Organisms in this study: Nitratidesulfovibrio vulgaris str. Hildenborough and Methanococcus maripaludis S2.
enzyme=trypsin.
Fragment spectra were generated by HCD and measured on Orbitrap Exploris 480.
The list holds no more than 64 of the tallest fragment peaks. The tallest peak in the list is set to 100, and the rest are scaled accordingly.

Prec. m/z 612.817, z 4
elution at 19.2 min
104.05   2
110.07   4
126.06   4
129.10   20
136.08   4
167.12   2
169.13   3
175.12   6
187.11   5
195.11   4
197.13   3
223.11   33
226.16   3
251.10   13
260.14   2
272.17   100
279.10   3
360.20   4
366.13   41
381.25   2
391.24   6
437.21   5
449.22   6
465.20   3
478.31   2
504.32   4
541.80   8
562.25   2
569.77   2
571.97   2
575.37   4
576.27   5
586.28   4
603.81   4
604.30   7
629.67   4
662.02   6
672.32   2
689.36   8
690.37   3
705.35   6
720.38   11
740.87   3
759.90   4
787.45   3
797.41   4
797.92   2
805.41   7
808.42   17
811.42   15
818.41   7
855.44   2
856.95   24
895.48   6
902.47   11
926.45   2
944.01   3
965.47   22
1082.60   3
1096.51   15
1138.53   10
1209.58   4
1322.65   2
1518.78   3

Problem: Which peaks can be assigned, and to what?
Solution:
175.12,y1
272.17,y2
720.38,y6
1082.60,y9
541.80,y9²⁺
705.35,y12²⁺
740.87,y13²⁺
797.41,y14²⁺
895.48,y16²⁺
944.01,y17²⁺
629.67,y17³⁺
662.02,y18³⁺
251.10,b2
366.13,b3
465.20,b4
562.25,b5
223.11,a2
437.21,a4
167.12,internal PP-CO
169.13,internal VP-CO
195.11,internal PP
197.13,internal VP
226.16,internal PK
279.10,internal YD
381.25,internal PVIA
391.24,internal VPPP
449.22,internal PVHD
504.32,internal PPPVI
110.07,immonium H
136.08,immonium Y

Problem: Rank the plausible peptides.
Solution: SYDVPPPVIAPDDPKHPVHDPR [firm, 99%]

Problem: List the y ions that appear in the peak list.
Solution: y1, y2, y6, y9, y12, y13, y14, y16, y17 and y18.

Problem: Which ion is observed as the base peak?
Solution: m/z 272.17 is identified as y2, representing the last 2 residues (PR), charge 1+.

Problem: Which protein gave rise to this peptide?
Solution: 2,3-bisphosphoglycerate-dependent phosphoglycerate mutase (gpmA, Q727C0, Nitratidesulfovibrio vulgaris), residues 116 to 137.

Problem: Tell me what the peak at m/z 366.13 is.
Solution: m/z 366.13, ion b3, the first 3 residues (SYD), charge 1+.